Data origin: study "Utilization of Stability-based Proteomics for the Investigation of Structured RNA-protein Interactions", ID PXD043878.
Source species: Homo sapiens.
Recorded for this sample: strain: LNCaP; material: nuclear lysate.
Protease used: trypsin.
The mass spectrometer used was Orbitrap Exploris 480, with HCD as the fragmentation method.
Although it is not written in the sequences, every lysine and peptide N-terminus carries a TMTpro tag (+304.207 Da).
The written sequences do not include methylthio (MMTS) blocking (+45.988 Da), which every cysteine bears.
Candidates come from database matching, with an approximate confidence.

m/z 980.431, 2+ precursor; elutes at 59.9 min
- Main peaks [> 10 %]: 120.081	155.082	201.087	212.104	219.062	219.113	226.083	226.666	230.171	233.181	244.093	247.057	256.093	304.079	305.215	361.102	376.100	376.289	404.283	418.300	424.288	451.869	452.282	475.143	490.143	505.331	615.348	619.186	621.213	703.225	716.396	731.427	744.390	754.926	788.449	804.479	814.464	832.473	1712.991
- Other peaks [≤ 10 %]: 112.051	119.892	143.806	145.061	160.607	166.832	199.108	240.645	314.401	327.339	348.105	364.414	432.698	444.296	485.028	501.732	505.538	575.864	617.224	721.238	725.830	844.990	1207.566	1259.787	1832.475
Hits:
  VTPETPCENEFAEGS, probability 70%
Ions assigned: 120.081 immonium F | 145.061 y2-H2O | 305.215 tag ion | 348.105 int TPC | 376.100 int PCE | 376.289 a1 | 404.283 b1 | 490.143 int PCEN | 505.331 b2 | 619.186 int PCENE | 731.427 b4 | 804.479 a5 | 814.464 b5-H2O | 832.473 b5 | 1207.566 b8